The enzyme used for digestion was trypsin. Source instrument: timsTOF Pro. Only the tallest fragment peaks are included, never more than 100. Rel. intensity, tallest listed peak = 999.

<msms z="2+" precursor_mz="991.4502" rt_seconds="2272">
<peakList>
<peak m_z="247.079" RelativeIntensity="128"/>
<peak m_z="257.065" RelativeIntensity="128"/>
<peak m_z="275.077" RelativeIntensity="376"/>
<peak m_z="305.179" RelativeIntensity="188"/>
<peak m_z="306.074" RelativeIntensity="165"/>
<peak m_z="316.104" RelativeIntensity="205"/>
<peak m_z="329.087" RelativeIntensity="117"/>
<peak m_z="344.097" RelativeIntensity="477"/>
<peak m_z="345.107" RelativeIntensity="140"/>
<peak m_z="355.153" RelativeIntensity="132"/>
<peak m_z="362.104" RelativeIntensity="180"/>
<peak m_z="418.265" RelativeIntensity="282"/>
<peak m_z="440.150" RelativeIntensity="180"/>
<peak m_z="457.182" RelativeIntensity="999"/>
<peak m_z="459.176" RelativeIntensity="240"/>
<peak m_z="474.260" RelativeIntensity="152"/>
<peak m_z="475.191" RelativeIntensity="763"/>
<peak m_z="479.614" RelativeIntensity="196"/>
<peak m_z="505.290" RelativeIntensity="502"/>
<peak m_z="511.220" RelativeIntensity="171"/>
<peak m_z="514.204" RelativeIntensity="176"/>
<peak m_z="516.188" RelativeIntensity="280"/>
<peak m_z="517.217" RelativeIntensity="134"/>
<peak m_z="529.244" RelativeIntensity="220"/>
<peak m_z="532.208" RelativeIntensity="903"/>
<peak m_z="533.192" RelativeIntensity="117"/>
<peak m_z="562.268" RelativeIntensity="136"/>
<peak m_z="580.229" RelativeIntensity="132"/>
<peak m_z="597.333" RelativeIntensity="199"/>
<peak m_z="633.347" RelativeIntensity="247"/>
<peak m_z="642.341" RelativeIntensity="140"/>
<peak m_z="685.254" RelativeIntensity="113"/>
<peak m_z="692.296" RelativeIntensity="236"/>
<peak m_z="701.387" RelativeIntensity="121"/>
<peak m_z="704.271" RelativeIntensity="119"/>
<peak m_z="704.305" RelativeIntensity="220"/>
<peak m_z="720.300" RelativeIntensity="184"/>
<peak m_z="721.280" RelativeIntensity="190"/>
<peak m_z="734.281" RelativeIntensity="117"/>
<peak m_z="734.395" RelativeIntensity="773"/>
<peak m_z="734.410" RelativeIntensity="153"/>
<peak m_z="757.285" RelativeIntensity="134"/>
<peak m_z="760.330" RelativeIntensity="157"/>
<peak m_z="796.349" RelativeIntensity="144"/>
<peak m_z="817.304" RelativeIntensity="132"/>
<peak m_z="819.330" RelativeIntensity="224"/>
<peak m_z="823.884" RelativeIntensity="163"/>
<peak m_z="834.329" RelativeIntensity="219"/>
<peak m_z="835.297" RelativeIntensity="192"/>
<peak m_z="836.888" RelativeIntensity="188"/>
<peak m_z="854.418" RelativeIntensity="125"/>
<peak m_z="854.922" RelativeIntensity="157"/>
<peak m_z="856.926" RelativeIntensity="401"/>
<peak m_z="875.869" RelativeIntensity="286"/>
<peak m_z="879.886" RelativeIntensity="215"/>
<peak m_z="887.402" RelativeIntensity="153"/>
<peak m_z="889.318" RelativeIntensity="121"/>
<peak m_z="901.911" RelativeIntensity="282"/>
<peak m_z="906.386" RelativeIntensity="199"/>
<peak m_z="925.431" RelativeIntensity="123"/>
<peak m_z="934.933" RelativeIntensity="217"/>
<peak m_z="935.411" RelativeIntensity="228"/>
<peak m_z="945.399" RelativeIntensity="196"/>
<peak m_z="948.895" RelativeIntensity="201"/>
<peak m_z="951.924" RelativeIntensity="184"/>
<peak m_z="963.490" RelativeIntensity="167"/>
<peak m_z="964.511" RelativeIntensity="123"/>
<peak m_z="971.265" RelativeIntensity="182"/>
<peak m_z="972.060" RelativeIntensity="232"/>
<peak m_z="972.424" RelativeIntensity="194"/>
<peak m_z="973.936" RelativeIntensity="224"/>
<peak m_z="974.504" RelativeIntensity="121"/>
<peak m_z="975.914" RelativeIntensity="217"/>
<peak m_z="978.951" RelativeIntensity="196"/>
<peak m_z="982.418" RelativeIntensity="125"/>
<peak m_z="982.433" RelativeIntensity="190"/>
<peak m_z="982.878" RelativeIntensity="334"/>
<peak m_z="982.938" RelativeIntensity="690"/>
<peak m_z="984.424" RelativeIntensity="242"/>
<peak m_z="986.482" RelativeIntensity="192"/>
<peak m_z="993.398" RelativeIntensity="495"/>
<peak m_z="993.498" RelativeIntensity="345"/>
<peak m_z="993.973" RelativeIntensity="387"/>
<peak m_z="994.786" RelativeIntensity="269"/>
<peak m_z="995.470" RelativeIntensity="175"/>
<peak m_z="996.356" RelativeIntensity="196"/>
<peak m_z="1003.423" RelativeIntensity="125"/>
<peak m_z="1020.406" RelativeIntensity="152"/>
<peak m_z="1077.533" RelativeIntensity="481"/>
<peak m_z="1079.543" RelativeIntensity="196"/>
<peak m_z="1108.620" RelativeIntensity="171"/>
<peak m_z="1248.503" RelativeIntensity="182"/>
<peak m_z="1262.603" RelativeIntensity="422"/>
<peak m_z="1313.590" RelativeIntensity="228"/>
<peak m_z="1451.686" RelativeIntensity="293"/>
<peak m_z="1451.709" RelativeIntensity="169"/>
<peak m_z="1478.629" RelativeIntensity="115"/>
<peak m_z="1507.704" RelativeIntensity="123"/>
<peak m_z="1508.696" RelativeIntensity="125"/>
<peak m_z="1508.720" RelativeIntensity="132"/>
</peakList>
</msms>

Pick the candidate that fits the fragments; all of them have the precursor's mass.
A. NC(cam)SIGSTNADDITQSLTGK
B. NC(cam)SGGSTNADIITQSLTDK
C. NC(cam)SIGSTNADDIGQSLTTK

Candidate A. Compare the matched b and y ions: 15 for A, 2 for B and 11 for C.

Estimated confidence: 99%
Assignments: a2 (247.08) | b2-H2O (257.07) | b2 (275.08) | y3 (305.18) | b3-H2O (344.10) | b3 (362.10) | y4 (418.27) | b4-H2O (457.18) | b4 (475.19) | y5 (505.29) | b5-H2O (514.20) | b5 (532.21) | y6 (633.35) | a7 (692.30) | b7 (720.30) | y7 (734.41) | b8-NH3 (817.30) | b8 (834.33) | y17^2 (854.42) | y17^2 13C (854.92) | y18-H2O^2 (925.43) | parent-H2O^2 (982.43) | parent-NH3^2 (982.94) | b10 (1020.41) | y10 (1077.53) | b12 (1248.50) | y12 (1262.60) | y15 (1507.70) | y15 13C (1508.70) | y15 13C (1508.72)